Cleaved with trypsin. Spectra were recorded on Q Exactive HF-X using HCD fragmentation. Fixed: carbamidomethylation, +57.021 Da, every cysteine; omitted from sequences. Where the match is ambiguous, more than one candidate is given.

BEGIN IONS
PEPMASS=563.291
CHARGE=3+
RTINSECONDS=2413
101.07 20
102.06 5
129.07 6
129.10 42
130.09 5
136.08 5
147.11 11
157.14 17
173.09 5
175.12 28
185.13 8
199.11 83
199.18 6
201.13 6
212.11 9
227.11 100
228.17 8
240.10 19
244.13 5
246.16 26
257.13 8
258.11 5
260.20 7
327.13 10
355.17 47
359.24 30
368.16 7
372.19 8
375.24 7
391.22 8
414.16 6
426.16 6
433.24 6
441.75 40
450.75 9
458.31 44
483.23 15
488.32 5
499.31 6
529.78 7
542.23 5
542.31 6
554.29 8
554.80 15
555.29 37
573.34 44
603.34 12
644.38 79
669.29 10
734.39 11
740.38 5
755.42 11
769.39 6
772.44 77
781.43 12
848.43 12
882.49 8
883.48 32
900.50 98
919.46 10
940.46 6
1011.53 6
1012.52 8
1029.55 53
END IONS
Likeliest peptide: KVPNDSQANMDDILK, strong
Calculated mass: 1686.8247 Da
Bond coverage: 8 of 14
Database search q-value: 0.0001
Annotated peaks:
101.07 imm(Q)
129.10 y1-H2O
130.09 y1-NH3
147.11 y1
228.17 b2
260.20 y2
488.32 y4
603.34 y5
734.39 y6
769.39 b7
848.43 y7
919.46 y8